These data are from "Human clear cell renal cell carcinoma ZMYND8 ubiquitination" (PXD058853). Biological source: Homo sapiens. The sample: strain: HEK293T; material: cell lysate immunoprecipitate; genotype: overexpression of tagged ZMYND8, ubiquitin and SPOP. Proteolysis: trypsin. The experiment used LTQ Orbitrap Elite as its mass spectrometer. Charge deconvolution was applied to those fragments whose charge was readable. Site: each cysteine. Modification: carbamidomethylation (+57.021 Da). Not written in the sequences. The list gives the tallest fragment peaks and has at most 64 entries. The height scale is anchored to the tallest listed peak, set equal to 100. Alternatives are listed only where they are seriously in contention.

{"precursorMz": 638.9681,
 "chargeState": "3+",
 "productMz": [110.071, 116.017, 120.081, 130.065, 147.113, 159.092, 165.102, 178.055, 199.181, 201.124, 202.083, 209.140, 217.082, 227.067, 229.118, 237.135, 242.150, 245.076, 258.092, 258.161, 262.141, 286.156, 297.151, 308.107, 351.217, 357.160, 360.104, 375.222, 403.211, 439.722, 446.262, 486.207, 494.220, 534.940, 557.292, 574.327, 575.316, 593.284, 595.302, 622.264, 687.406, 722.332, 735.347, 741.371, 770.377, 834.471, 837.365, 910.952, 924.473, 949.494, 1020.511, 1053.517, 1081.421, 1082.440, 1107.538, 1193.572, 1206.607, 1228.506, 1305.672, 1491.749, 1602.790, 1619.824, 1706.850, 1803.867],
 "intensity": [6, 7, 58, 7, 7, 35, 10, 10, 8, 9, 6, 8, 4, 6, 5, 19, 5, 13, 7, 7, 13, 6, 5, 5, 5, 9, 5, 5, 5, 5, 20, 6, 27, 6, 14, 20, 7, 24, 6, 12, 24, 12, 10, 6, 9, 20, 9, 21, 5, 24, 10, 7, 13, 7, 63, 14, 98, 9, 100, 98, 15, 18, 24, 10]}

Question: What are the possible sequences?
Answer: HVPCVEDEDFIQALDK
Assignment confidence: near certain, 99%

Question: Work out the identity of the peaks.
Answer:
y1 147.113
y2 262.141
y3 375.222
y4 446.262
y5 574.327
y6 687.406
y7 834.471
y8 949.494
y10 1193.572
b2 237.135
b4 494.220
b5 593.284
b5++ 297.151
b6 722.332
b7 837.365
b9 1081.421
b10 1228.506
y5-NH3 557.292
a2 209.140
internal VPC 357.160
internal DED 360.104
internal PCVE 486.207
imm H 110.071
imm F 120.081

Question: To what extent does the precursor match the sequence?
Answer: The expected m/z is 638.9683, making the error -0.2 ppm.

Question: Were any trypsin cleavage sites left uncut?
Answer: No, none.

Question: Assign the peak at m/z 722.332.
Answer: The ion observed at m/z 722.332 is b6. It represents the first 6 residues (HVPCVE), charge 1+.

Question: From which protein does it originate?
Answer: Regulator of nonsense transcripts 2 (UPF2, Q9HAU5), residues 1104 to 1119.